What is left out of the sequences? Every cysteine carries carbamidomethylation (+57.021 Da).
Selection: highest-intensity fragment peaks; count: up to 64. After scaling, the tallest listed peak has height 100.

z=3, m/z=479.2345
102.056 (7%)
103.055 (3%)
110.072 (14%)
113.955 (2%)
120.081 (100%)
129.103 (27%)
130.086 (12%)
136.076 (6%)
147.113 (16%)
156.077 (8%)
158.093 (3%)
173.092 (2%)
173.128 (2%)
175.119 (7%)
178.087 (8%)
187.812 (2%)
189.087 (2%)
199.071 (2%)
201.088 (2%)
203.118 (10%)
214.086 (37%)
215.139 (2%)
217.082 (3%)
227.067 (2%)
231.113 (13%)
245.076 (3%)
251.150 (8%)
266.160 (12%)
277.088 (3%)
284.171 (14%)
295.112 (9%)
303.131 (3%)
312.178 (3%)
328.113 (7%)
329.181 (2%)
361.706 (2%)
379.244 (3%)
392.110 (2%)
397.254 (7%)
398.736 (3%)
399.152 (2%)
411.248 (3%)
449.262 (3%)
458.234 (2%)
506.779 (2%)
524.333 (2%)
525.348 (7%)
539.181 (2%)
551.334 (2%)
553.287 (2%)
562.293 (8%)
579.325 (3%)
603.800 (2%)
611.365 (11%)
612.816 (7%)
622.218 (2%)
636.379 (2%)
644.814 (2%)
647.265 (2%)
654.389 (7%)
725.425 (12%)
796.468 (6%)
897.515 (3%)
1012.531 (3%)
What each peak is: 147.113 is y1 +K | 284.171 is y2 +H | 397.254 is y3 +L | 525.348 is y4 +K | 654.389 is y5 +E | 725.425 is y6 +A | 796.468 is y7 +A | 398.736 is y7++ | 897.515 is y8 +T | 449.262 is y8++ | 1012.531 is y9 +D | 506.779 is y9++ | 644.814 is y11++ +M[Oxidation]E | 295.112 is b2 +FM[Oxidation] | 539.181 is b4 +ED | 129.103 is y1-H2O | 130.086 is y1-NH3 | 266.160 is y2-H2O | 379.244 is y3-H2O | 636.379 is y5-H2O | 562.293 is y10-H2O++ | 612.816 is y11-CH4SO++ | 231.113 is b2-CH4SO | 622.218 is b5-H2O | 647.265 is b6-CH4SO | 173.092 is int TA | 189.087 is int DT-CO | 199.071 is int DT-H2O | 201.088 is int AE | 217.082 is int DT | 227.067 is int ED-H2O | 245.076 is int ED | 251.150 is int LH | 329.181 is int AEK | 392.110 is int M[Oxidation]ED | 102.056 is imm. E | 110.072 is imm. H | 120.081 is imm. F
Interpretation: FM[Oxidation]EDTAAEKLHK
Probability correct: 99%
Chemical formula: C62H98N16O21S
Calculated monoisotopic mass: 1434.6813 Da
Precursor mass error: +0.2 ppm
Protein: Aminoacylase-1 (ACY1, Q03154)
Residues: 210-221
Taxon: Homo sapiens
Order not fixed by the main ion series: none

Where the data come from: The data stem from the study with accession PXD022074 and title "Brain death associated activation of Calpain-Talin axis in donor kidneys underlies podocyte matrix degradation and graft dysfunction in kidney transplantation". Source organism: Homo sapiens. Experimental condition: run type: fraction series; material: kidney cortex biopsy, pooled; fraction: gel slice 15. Digestion enzyme: trypsin. These spectra were measured on Q Exactive HF.